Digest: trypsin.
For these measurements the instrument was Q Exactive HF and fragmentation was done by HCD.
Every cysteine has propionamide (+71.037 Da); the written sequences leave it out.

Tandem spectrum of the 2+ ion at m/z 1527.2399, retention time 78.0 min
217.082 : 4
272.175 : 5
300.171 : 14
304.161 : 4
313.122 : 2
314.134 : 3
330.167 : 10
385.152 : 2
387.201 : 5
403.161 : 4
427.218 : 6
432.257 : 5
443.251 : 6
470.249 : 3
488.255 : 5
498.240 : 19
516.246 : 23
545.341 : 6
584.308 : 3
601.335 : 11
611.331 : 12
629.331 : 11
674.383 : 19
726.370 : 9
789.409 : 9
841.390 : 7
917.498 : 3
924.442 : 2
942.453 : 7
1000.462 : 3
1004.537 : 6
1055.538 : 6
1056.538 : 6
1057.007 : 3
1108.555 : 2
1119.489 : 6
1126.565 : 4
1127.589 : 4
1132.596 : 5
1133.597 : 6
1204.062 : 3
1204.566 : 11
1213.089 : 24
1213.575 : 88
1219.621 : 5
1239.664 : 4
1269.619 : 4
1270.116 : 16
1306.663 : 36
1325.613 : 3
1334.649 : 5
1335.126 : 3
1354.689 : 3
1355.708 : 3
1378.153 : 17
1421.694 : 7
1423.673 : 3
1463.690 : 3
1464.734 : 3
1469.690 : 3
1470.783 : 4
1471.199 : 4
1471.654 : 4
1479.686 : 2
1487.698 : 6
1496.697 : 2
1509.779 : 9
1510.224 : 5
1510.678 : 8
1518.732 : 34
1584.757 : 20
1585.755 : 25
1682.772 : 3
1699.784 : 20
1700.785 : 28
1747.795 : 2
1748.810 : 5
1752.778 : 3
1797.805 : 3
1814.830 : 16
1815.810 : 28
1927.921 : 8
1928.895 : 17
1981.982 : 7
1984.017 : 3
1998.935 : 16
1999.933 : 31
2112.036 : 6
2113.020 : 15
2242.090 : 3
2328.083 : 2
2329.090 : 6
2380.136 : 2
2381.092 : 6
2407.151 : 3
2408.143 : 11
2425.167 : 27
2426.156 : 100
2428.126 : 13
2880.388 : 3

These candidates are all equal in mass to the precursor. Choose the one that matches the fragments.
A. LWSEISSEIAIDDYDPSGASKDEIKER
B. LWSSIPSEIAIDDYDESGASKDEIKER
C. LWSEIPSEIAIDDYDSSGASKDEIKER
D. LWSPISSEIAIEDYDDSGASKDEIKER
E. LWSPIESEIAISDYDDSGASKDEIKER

C, that is, LWSEIPSEIAIDDYDSSGASKDEIKER. Matched b and y ions stand at 16 for A, 12 for B, 33 for C, 12 for D and 22 for E.

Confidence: confident, 99%
Annotated peaks: int. SE (217.082), a2 (272.175), b2 (300.171), y2 (304.161), int. PSE (314.134), int. SEI (330.167), int. WSE-H2O (385.152), b3 (387.201), int. WSE (403.161), int. SEIP (427.218), y3 (432.257), b4-H2O (498.240), b4 (516.246), y4 (545.341), a5 (601.335), b5 (629.331), y5 (674.383), b6 (726.370), y6 (789.409), y15-H2O 2+ (841.390), y7 (917.498), b8-H2O (924.442), b8 (942.453), y8 (1004.537), b9 (1055.538), b9 isotope (1056.538), b10-H2O (1108.555), b10 (1126.565), y10 (1132.596), y10 isotope (1133.597), y22-H2O 2+ (1204.062), y22-NH3 2+ (1204.566), y22 2+ (1213.089), y11 (1219.621), b11 (1239.664), y23 2+ (1269.619), y12 (1306.663), y24-NH3 2+ (1325.613), b12 (1354.689), y13 (1421.694), b13 (1469.690), precursor-NH3 2+ (1518.732), y14 (1584.757), y14 isotope (1585.755), y15-NH3 (1682.772), y15 (1699.784), y15 isotope (1700.785), b15 (1747.795), b15 isotope (1748.810), y16-NH3 (1797.805), y16 (1814.830), y17 (1927.921), y18 (1998.935), y18 isotope (1999.933), y19 (2112.036), y21 (2328.083), y21 isotope (2329.090), y22-H2O (2407.151), y22-NH3 (2408.143), y22 (2425.167)